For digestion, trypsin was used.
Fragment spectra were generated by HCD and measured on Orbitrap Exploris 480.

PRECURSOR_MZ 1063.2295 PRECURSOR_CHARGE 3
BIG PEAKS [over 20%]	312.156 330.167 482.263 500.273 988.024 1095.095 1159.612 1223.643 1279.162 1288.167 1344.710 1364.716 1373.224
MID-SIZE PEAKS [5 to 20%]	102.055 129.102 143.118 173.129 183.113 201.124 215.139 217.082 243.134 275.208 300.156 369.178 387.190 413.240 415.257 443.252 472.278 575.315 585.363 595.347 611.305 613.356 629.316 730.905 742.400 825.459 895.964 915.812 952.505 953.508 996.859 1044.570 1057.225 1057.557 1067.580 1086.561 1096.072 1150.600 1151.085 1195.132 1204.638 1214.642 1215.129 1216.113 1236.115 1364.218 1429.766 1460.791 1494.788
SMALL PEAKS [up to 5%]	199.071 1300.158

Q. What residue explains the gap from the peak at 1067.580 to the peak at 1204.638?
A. The two peaks differ by 137.058; this matches histidine (H), residue mass 137.059.

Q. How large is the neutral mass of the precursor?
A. 3186.667 Da; that is (m/z − 1.00728) times 3.

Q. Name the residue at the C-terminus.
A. Lysine, K.

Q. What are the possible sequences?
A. LSEIGIEGAETIAINTDKQHLEHINADKK (secure)

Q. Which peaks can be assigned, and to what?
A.
* 102.055 = imm E
* 129.102 = y1-H2O
* 173.129 = a2
* 183.113 = b2-H2O
* 199.071 = int SE-H2O
* 201.124 = b2
* 215.139 = int TI
* 217.082 = int SE
* 243.134 = int EI
* 275.208 = y2
* 300.156 = int EIG
* 312.156 = b3-H2O
* 330.167 = b3
* 387.190 = int SEIG
* 413.240 = y7^2
* 415.257 = a4
* 443.252 = b4
* 472.278 = a5
* 482.263 = b5-H2O
* 500.273 = b5
* 575.315 = y5
* 585.363 = a6
* 595.347 = b6-H2O
* 613.356 = b6
* 730.905 = y12^2
* 742.400 = b7
* 825.459 = y7
* 895.964 = y15^2
* 952.505 = y16^2
* 953.508 = y26^3
* 988.024 = y17^2
* 1044.570 = y18^2
* 1057.225 = precursor-H2O^3
* 1057.557 = precursor-NH3^3
* 1067.580 = y9
* 1095.095 = y19^2
* 1150.600 = y20-H2O^2
* 1159.612 = y20^2
* 1195.132 = y21^2
* 1204.638 = y10
* 1214.642 = y22-H2O^2
* 1215.129 = y22-NH3^2
* 1223.643 = y22^2
* 1279.162 = y23-H2O^2
* 1288.167 = y23^2
* 1344.710 = y24^2
* 1364.218 = b25^2
* 1364.716 = y25-NH3^2
* 1373.224 = y25^2
* 1429.766 = y26^2
* 1460.791 = y12
* 1494.788 = b15-NH3